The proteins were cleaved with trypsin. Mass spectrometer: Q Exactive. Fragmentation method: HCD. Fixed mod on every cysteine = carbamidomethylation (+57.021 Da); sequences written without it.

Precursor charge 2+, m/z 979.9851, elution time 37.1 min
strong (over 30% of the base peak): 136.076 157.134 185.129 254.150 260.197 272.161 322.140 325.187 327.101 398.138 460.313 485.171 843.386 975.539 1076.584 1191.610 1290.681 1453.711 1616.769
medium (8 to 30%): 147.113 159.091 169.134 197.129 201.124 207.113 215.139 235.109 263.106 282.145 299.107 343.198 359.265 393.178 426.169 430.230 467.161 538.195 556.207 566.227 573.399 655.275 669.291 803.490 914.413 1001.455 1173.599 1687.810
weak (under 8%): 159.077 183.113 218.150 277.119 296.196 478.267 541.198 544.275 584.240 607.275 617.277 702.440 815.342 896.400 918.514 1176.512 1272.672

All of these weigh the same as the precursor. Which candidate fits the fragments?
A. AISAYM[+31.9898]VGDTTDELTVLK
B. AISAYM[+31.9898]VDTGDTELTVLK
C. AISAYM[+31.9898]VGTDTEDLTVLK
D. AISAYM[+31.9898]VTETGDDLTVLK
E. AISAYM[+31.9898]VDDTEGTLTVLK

B = AISAYM[+31.9898]VDTGDTELTVLK. Series b and y, matched ions: 16 for A, 19 for B, 15 for C, 14 for D and 15 for E.

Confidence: 90%
Labelled peaks: 147.113 (y1+); 260.197 (y2+); 359.265 (y3+); 460.313 (y4+); 573.399 (y5+); 702.440 (y6+); 803.490 (y7+); 918.514 (y8+); 975.539 (y9+); 1076.584 (y10+); 1191.610 (y11+); 1290.681 (y12+); 1453.711 (y13+); 1616.769 (y14+); 1687.810 (y15+); 185.129 (b2+); 272.161 (b3+); 343.198 (b4+); 669.291 (b6+); 1173.599 (y11-H2O+); 1272.672 (y12-H2O+); 254.150 (b3-H2O+); 325.187 (b4-H2O+); 157.134 (a2+); 159.077 (int. SA); 183.113 (int. IS-H2O); 197.129 (int. LT-H2O); 201.124 (int. IS); 207.113 (int. AY-CO); 215.139 (int. LT); 235.109 (int. AY); 263.106 (int. M[+31.9898]V); 299.107 (int. YM[+31.9898]-CO); 322.140 (int. SAY); 327.101 (int. YM[+31.9898]); 398.138 (int. AYM[+31.9898]); 426.169 (int. YM[+31.9898]V); 485.171 (int. SAYM[+31.9898]); 541.198 (int. YM[+31.9898]VD); 136.076 (imm Y)